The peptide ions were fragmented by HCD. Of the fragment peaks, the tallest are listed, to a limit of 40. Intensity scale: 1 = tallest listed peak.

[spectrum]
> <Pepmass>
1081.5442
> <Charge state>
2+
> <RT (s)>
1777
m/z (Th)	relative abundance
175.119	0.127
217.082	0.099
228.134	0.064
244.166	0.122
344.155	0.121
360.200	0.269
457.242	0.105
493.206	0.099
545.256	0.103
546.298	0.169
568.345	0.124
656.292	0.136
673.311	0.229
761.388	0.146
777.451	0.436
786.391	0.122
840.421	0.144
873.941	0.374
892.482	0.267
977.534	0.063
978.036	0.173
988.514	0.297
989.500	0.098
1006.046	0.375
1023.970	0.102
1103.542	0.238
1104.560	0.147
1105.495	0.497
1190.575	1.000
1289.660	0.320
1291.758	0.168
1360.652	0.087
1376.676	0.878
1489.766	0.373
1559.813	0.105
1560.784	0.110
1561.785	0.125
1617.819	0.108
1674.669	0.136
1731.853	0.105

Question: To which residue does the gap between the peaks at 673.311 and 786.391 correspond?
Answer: Observed difference: 113.080. Matching residue: leucine or isoleucine (L/I). Residue mass: 113.084.

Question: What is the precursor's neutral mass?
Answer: That works out to 2161.074 Da: (m/z − 1.00728) × 2.

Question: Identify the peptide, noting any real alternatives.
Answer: SEITNQLSVSDINSQSVGGAR
Probability: 0.90

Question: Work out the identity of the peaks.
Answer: 175.12 = y1, 360.20 = y4, 546.30 = y6, 761.39 = y8, 988.51 = y10, 1103.54 = y11, 1190.58 = y12, 1376.68 = y14, 1489.77 = y15, 1617.82 = y16, 1731.85 = y17, 217.08 = b2, 545.26 = b5, 673.31 = b6, 786.39 = b7, 656.29 = b6-NH3, 228.13 = internal IN, 344.16 = internal TNQ, 457.24 = internal ITNQ

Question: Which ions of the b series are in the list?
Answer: b2, b5, b6 and b7.

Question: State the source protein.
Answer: Zinc finger FYVE domain-containing protein 16 (ZFYVE16, Q7Z3T8), residues 628 to 648.

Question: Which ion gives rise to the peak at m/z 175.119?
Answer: The ion y1 accounts for m/z 175.119: the last residue (R), charge 1+.